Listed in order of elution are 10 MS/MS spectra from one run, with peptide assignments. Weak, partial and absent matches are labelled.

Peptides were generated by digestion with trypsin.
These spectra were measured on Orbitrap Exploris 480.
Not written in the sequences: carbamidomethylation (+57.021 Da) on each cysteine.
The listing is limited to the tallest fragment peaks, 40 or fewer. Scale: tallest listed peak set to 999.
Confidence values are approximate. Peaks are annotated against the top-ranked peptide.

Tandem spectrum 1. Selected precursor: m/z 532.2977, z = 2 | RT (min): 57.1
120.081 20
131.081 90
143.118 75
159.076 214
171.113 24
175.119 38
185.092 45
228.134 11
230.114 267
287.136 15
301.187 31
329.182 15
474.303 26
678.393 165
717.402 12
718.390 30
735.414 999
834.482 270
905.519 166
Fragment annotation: 175.12 -> y1+; 474.30 -> y4+; 678.39 -> y6+; 735.41 -> y7+; 834.48 -> y8+; 905.52 -> y9+; 159.08 -> b2+; 230.11 -> b3+; 329.18 -> b4+; 717.40 -> y7-H2O+; 718.39 -> y7-NH3+; 131.08 -> a2+; 301.19 -> a4+; 143.12 -> int(AV-CO); 171.11 -> int(AV); 228.13 -> int(AVG); 120.08 -> imm F
Suggested sequence: SAAVGFGSIVR - near certain

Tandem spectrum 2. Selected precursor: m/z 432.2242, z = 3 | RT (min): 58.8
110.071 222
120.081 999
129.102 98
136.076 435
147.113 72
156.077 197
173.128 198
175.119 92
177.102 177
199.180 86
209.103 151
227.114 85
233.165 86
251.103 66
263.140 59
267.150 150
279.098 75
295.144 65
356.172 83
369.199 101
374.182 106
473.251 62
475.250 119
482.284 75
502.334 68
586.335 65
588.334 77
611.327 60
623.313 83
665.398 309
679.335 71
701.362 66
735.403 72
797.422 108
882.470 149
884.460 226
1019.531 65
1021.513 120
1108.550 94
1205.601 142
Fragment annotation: 147.11 -> y1+; 475.25 -> y4+; 588.33 -> y5+; 735.40 -> y6+; 882.47 -> y7+; 1019.53 -> y8+; 129.10 -> y1-H2O+; 177.10 -> a2+; 356.17 -> int(FAH); 110.07 -> imm H; 120.08 -> imm F
Suggested sequence: GFAHFFIEQAK - very likely

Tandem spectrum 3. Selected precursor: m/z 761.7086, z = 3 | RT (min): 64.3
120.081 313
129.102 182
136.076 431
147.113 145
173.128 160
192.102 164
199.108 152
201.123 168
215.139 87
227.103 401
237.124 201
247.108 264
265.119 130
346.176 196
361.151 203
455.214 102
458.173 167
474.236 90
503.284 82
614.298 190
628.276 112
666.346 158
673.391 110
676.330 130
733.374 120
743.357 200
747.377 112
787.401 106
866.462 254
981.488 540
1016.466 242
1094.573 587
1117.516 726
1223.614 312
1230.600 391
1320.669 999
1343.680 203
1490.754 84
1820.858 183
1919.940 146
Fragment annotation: 147.11 -> y1+; 787.40 -> y6+; 1016.47 -> y9+; 1117.52 -> y10+; 1230.60 -> y11+; 1343.68 -> y12+; 1490.75 -> y13+; 1820.86 -> y16+; 1919.94 -> y17+; 265.12 -> b2+; 129.10 -> y1-H2O+; 247.11 -> b2-H2O+; 346.18 -> b3-H2O+; 237.12 -> a2+; 120.08 -> imm F; 136.08 -> imm Y
Suggested sequence: YTVVTNDFLITGGDKYDFSK - near certain

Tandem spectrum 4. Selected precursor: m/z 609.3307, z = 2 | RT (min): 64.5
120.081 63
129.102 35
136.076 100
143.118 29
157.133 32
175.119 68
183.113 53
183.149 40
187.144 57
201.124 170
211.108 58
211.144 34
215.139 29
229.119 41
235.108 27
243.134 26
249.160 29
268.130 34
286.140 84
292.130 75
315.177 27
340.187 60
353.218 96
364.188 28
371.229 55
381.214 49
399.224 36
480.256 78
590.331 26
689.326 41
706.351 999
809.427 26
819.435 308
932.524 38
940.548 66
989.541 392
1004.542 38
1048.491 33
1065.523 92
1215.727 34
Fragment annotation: 175.12 -> y1+; 480.26 -> y4+; 706.35 -> y6+; 819.44 -> y7+; 932.52 -> y8+; 989.54 -> y9+; 229.12 -> b2+; 286.14 -> b3+; 399.22 -> b4+; 315.18 -> y3-H2O+; 689.33 -> y6-NH3+; 211.11 -> b2-H2O+; 268.13 -> b3-H2O+; 381.21 -> b4-H2O+; 201.12 -> a2+; 371.23 -> a4+; 183.15 -> int(LP-CO); 211.14 -> int(LP); 340.19 -> int(LPE); 120.08 -> imm F
Suggested sequence: EVGLLPEFASR - near certain

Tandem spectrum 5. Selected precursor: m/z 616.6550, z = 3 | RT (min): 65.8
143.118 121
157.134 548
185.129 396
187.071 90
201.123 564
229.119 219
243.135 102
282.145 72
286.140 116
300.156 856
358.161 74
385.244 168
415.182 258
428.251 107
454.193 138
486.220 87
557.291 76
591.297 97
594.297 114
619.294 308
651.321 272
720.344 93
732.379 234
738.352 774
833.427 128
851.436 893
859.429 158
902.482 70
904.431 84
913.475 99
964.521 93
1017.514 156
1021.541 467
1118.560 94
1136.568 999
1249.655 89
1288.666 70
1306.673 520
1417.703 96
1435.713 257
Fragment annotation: 594.30 -> y5+; 651.32 -> y6+; 738.35 -> y7+; 851.44 -> y8+; 964.52 -> y9+; 1021.54 -> y10+; 1136.57 -> y11+; 1249.66 -> y12+; 1306.67 -> y13+; 1435.71 -> y14+; 185.13 -> b2+; 300.16 -> b3+; 720.34 -> y7-H2O+; 833.43 -> y8-H2O+; 1118.56 -> y11-H2O+; 1288.67 -> y13-H2O+; 1417.70 -> y14-H2O+; 282.15 -> b3-H2O+; 157.13 -> a2+; 187.07 -> int(AD); 201.12 -> int(IS); 229.12 -> int(DI); 243.14 -> int(IE); 286.14 -> int(GID); 358.16 -> int(DIE); 415.18 -> int(DIEG)
Suggested sequence: LADIEGIDGIISGHSHLT - near certain

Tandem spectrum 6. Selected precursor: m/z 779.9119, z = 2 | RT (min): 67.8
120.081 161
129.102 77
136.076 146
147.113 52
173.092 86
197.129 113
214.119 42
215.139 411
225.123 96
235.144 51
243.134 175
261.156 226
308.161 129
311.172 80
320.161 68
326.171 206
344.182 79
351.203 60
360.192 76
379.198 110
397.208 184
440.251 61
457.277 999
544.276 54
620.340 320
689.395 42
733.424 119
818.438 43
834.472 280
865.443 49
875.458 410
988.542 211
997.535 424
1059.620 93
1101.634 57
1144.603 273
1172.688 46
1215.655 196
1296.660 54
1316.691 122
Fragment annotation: 147.11 -> y1+; 261.16 -> y2+; 457.28 -> y4+; 620.34 -> y5+; 733.42 -> y6+; 834.47 -> y7+; 997.54 -> y8+; 1144.60 -> y9+; 1316.69 -> y11+; 243.13 -> b2+; 344.18 -> b3+; 129.10 -> y1-H2O+; 440.25 -> y4-NH3+; 225.12 -> b2-H2O+; 326.17 -> b3-H2O+; 397.21 -> b4-H2O+; 544.28 -> b5-H2O+; 215.14 -> a2+; 173.09 -> int(TA); 197.13 -> int(PV); 214.12 -> int(VN); 311.17 -> int(PVN); 320.16 -> int(TAF); 360.19 -> int(YPV); 120.08 -> imm F; 136.08 -> imm Y
Suggested sequence: ELTAFYTLYPVNK - near certain

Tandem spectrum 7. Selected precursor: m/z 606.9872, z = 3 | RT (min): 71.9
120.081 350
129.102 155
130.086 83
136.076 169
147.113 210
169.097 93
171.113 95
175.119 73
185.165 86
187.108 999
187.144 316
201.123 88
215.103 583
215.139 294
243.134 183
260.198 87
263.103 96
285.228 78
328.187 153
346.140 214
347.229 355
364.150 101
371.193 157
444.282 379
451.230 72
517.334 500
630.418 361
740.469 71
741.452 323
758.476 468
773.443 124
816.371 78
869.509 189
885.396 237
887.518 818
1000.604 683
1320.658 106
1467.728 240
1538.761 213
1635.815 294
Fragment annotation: 147.11 -> y1+; 260.20 -> y2+; 347.23 -> y3+; 444.28 -> y4+; 773.44 -> y7+; 215.14 -> b2+; 129.10 -> y1-H2O+; 130.09 -> y1-NH3+; 328.19 -> y6-NH3++; 187.14 -> a2+; 371.19 -> int(EVAA); 120.08 -> imm F
Suggested sequence: TLDAFEVAAQTIDPSIK - very likely

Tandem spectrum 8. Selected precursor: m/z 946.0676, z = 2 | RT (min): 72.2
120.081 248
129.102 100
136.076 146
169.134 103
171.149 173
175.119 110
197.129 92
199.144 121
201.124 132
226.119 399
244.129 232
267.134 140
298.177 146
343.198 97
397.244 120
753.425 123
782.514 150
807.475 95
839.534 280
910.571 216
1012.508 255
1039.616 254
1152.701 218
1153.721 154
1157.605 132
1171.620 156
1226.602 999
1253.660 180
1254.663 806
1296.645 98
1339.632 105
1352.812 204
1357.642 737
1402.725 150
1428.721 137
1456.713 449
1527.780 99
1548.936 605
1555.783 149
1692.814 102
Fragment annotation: 782.51 -> y7+; 839.53 -> y8+; 910.57 -> y9+; 1039.62 -> y10+; 1152.70 -> y11+; 1352.81 -> y13+; 1548.94 -> y15+; 244.13 -> b3+; 343.20 -> b4+; 129.10 -> y1-H2O+; 226.12 -> b3-H2O+; 298.18 -> int(PVT); 397.24 -> int(VPVT)
Suggested sequence: GSVVPVTVIEAGPLVVVQK - very likely

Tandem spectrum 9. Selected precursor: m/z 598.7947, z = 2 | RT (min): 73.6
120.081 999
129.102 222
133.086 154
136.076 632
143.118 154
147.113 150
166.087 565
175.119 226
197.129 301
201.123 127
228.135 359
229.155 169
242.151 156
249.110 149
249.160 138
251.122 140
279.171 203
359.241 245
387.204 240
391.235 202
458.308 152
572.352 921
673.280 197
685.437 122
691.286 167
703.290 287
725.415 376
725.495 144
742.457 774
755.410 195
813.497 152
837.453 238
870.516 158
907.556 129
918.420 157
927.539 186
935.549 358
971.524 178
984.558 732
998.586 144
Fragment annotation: 166.09 -> y1+; 279.17 -> y2+; 691.29 -> b7+; 918.42 -> b9+; 673.28 -> b7-H2O+; 120.08 -> imm F
Suggested sequence: GTMACGIVQIF - likely

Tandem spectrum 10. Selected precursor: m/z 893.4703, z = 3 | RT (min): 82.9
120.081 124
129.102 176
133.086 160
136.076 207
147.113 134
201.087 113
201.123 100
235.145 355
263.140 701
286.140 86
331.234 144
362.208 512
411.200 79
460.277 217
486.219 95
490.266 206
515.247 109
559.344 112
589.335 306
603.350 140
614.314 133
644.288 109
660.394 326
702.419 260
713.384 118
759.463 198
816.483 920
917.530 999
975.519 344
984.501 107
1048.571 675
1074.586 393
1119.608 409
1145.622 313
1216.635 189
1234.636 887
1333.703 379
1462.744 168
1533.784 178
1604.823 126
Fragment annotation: none made
Suggested sequence: unidentified